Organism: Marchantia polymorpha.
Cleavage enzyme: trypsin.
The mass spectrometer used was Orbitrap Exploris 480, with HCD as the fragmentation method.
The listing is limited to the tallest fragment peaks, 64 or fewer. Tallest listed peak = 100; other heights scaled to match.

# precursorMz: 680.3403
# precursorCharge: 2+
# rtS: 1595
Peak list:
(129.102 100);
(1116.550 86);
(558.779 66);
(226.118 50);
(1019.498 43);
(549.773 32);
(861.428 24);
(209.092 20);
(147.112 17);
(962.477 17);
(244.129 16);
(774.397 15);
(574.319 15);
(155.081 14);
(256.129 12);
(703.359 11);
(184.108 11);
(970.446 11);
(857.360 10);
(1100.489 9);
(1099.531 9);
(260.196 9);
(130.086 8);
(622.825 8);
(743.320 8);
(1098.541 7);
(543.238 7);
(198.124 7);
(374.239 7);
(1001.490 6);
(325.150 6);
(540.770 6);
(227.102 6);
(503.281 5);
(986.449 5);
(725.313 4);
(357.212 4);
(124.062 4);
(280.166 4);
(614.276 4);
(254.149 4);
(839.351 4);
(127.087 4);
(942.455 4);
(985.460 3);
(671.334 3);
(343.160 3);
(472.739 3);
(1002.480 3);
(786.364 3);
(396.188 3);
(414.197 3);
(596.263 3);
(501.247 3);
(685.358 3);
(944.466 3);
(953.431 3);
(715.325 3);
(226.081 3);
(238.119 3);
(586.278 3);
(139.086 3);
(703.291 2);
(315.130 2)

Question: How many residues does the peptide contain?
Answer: 13 residues long.

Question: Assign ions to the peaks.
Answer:
y1 +K	147.112
y2 +L	260.196
y3 +N	374.239
y4 +E	503.281
y5 +A	574.319
y6 +E	703.359
y7 +A	774.397
y8 +S	861.428
y9 +T	962.477
y10 +G	1019.498
y11 +P	1116.550
y11++	558.779
y12++ +K	622.825
b2 +DK	244.129
b6	586.278
b8 +AE	786.364
b10 +AE	986.449
b11 +N	1100.489
y1-H2O	129.102
y1-NH3	130.086
y3-NH3	357.212
y9-H2O	944.466
y9-H2O++	472.739
y10-H2O	1001.490
y10-NH3	1002.480
y10-H2O++	501.247
y11-H2O	1098.541
y11-NH3	1099.531
y11-H2O++	549.773
b2-H2O	226.118
b2-NH3	227.102
prec-H2O++	671.334
int(PG-CO)	127.087
int(PG)	155.081
int(PGT-H2O)	238.119
int(PGT)	256.129
int(AEN)	315.130
int(PGTS)	343.160
int(PGTSA)	414.197
int(PGTSAE)	543.238

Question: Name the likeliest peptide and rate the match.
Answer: DKPGTSAEAENLK (confidence 0.99)

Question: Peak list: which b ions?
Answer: b2, b6, b8, b10 and b11.

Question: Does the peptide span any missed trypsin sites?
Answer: Zero.

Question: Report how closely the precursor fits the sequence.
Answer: Computed m/z 680.3412, giving -1.3 ppm error.

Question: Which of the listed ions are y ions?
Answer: y1, y2, y3, y4, y5, y6, y7, y8, y9, y10, y11 and y12.